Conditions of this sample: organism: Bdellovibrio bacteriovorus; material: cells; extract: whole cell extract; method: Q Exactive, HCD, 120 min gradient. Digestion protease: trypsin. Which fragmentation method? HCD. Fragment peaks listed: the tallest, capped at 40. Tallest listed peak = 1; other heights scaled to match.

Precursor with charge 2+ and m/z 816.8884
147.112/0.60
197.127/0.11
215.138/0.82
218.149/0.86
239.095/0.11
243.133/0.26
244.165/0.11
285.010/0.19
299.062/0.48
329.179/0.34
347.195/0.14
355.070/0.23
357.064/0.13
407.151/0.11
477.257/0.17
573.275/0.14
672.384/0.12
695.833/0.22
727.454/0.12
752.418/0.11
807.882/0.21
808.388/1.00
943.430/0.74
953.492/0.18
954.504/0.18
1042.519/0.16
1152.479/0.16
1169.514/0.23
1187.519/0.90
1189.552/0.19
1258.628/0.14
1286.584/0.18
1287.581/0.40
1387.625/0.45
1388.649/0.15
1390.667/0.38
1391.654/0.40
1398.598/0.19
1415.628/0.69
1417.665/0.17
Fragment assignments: 147.11: y1; 215.14: a2; 218.15: y2; 243.13: b2; 329.18: y3-H2O; 347.20: y3; 573.28: b5-H2O; 695.83: y13++; 807.88: prec-H2O++; 808.39: prec-NH3++; 943.43: y9; 1042.52: y10; 1169.51: b11-H2O; 1187.52: b11; 1189.55: y11; 1286.58: b12; 1387.63: a13; 1390.67: y13; 1398.60: b13-NH3; 1415.63: b13
Rank 1: ELSNFVTGSTEVEAK with a sodium ion in place of a proton (+21.982 Da); the site is not settled
Posterior probability: 90%
Runners-up: -
Taxon: Bdellovibrio bacteriovorus
Neutral mass: 1631.762 Da